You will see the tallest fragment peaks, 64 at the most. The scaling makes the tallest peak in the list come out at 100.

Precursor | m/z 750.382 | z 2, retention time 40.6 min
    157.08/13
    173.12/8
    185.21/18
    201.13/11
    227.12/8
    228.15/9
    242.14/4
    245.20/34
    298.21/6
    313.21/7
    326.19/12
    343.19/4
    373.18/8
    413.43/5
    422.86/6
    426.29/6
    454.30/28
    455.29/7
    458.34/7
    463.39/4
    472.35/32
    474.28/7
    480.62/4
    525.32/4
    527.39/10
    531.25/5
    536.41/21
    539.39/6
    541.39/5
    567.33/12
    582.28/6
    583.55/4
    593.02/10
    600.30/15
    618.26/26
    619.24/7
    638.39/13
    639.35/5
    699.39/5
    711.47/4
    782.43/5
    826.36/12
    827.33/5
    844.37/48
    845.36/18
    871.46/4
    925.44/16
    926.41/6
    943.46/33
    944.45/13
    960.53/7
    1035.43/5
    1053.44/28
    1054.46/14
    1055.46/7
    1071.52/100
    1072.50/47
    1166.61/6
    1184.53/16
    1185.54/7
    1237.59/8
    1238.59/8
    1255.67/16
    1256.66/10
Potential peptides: {"AEGDTGSPEVQIALL": 0.99}
Chemical formula: C64H106N16O25; Order not fixed by the main ion series: A1-E2, G3-D4, P8-E9
Assigned peaks: 173.12: a2 | 201.13: b2 | 227.12: y2-H2O | 228.15: y2-NH3 | 245.20: y2 | 298.21: y3-H2O | 373.18: b4 | 474.28: b5 | 531.25: b6 | 539.39: y5-H2O | 600.30: b7-H2O | 618.26: b7 | 619.24: b7 M+1 | 638.39: y6-H2O | 826.36: b9-H2O | 827.33: b9-H2O M+1 | 844.37: b9 | 845.36: b9 M+1 | 925.44: b10-H2O | 943.46: b10 | 944.45: b10 M+1 | 1053.44: b11-H2O | 1071.52: b11 | 1072.50: b11 M+1 | 1166.61: b12-H2O | 1184.53: b12 | 1185.54: b12 M+1 | 1237.59: b13-H2O | 1238.59: b13-NH3 | 1255.67: b13 | 1256.66: b13 M+1

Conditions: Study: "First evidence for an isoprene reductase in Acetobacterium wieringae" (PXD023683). Sample conditions: organism: enrichment culture (Acetobacterium wieringae and Comamonas sp.); material: cells; medium: H2/bicarbonate minimal medium; treatment: no isoprene; time: 10 days. Digestion enzyme: trypsin. Instrument: Orbitrap Fusion Lumos (fragmentation by HCD). Fragment masses are of low resolution, good to about 0.5 m/z.